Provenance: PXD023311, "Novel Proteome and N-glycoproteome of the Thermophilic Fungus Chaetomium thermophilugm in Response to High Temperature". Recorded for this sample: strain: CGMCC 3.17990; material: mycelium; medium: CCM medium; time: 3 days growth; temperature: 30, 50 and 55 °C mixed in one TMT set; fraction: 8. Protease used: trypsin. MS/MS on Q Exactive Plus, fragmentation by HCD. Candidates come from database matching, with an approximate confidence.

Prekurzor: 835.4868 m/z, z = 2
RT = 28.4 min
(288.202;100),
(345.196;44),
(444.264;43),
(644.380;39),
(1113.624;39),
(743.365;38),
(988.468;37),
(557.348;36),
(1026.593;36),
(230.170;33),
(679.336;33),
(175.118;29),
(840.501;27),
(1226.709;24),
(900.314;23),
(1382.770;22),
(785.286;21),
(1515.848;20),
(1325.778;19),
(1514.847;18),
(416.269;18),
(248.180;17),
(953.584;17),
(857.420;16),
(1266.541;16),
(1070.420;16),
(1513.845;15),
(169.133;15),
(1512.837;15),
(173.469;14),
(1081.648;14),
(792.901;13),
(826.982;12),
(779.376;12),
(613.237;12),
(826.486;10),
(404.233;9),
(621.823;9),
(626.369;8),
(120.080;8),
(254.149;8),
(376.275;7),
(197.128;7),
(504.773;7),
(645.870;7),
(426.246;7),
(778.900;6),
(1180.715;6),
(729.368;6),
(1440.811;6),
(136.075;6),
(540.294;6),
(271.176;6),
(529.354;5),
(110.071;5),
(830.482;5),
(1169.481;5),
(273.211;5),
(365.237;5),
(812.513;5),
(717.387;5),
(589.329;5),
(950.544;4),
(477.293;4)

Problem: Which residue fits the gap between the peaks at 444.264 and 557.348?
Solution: The residue mass of leucine or isoleucine (L/I) is 113.084, which matches the gap of 113.084.

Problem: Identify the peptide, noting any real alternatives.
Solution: (tmt)-DVISPVLQVSDLR
Assignment confidence: 0.99
Other candidates: none

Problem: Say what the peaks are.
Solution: 288.202 (y2), 345.196 (b1), 444.264 (b2), 644.380 (b4), 1113.624 (y10), 557.348 (b3), 1026.593 (y9), 230.170 (tag ion), 175.118 (y1), 840.501 (b6), 1226.709 (y11), 1382.770 (b11), 1325.778 (y12), 416.269 (a2), 953.584 (b7), 169.133 (int PV-CO), 1081.648 (b8), 826.982 (precursor-H2O 2+ M+1), 826.486 (precursor-H2O 2+), 626.369 (b4-H2O), 197.128 (int PV), 1180.715 (b9), 271.176 (y2-NH3), 529.354 (a3), 717.387 (y6), 589.329 (y5)

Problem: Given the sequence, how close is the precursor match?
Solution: Calculated m/z: 835.4879; error: -1.4 ppm.

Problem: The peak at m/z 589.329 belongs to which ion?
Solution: m/z 589.329 corresponds to y5, i.e. the last 5 residues (VSDLR), charge 1+.

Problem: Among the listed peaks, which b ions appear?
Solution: b1, b2, b3, b4, b6, b7, b8, b9 and b11.